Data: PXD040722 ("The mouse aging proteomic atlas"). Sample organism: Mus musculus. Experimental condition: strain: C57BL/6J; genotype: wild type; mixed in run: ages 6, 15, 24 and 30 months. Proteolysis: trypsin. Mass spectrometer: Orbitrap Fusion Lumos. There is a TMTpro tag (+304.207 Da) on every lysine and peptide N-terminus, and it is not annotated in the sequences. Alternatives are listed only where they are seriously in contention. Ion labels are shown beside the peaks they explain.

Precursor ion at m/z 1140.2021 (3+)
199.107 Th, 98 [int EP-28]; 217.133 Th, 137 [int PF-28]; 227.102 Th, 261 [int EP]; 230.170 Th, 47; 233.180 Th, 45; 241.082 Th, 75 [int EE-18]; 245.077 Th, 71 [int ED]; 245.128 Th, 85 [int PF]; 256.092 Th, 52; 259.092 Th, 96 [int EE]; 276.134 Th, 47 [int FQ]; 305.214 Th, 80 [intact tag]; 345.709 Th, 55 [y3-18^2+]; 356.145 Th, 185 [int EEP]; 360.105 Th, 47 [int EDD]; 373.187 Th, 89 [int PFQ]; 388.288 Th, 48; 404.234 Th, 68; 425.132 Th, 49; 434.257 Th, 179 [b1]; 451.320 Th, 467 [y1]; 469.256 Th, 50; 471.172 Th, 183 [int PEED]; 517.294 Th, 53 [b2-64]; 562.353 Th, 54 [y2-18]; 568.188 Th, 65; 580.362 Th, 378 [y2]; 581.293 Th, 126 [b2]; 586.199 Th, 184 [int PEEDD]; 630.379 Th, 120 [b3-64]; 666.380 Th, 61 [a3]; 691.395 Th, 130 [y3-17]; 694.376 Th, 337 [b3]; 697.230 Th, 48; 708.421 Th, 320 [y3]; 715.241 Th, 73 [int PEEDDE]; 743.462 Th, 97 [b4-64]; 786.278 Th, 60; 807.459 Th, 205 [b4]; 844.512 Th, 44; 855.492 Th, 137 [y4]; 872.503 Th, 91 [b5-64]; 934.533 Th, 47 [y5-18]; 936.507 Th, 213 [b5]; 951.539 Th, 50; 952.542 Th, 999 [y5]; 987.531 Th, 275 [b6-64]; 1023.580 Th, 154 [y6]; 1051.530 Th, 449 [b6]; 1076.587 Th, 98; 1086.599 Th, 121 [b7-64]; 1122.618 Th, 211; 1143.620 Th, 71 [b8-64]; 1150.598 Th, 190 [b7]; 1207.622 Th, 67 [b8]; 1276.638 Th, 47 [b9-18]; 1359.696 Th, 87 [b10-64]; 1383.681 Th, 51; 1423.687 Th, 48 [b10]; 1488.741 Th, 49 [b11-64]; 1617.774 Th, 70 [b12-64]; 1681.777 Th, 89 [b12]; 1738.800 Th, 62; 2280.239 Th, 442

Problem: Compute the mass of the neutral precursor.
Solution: Neutral mass = 3 × (m/z − 1.00728) = 3417.584 Da.

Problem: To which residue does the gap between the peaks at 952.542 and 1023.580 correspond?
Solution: The distance between the peaks is 71.038, which fits the residue mass of alanine (A), 71.037.

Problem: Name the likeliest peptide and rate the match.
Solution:
- EM[+15.9949]LLEDVGSEEEPEEDDEAPFQEK [secure]

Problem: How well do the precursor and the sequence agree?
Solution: From the calculated m/z, 1140.2003, an error of +1.6 ppm follows.

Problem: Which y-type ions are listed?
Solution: y1, y2, y3, y4, y5 and y6.

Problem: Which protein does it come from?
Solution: Nuclear ubiquitous casein and cyclin-dependent kinase substrate 1 (Nucks1, Q80XU3), residues 105 to 128.